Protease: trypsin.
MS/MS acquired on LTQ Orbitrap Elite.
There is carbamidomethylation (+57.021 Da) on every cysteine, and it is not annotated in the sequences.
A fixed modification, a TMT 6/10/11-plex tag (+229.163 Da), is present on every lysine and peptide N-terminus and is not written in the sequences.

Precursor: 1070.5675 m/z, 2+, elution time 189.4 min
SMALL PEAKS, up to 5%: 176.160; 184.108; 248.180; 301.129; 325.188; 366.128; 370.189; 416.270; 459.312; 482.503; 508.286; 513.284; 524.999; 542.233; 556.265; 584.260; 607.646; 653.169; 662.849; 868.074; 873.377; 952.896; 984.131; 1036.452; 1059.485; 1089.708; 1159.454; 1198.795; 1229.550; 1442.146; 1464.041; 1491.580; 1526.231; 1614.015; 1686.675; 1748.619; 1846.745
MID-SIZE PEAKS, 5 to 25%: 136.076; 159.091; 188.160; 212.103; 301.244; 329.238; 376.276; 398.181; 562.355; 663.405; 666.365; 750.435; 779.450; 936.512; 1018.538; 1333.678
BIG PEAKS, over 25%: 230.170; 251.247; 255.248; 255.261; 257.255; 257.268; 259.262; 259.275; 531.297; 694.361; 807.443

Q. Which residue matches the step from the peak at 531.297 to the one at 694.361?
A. The two peaks differ by 163.064; this matches tyrosine (Y), residue mass 163.063.

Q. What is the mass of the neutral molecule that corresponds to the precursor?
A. Evaluating 2 × (m/z − 1.00728) gives 2139.120 Da.

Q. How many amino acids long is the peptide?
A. Number of residues: 13.

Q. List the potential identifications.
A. VSDYLPNWWSTWK, confident, 99%

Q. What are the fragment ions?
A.
136.08,Imm-Y
159.09,Imm-W
230.17,cleaved tag
301.24,a1
325.19,int. LPN
329.24,b1
366.13,int. SDY
376.28,y1
398.18,int. PNW
416.27,b2
513.28,b3-H2O
531.30,b3
562.36,y2
584.26,int. PNWW
663.41,y3
666.37,a4
694.36,b4
750.44,y4
779.45,a5
807.44,b5
936.51,y5
1018.54,b7
1333.68,y8

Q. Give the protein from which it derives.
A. VWFD domain-containing protein (MGAL_10B075027, A0A8B6DL53), residues 1581 to 1593.

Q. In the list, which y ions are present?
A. y1, y2, y3, y4, y5 and y8.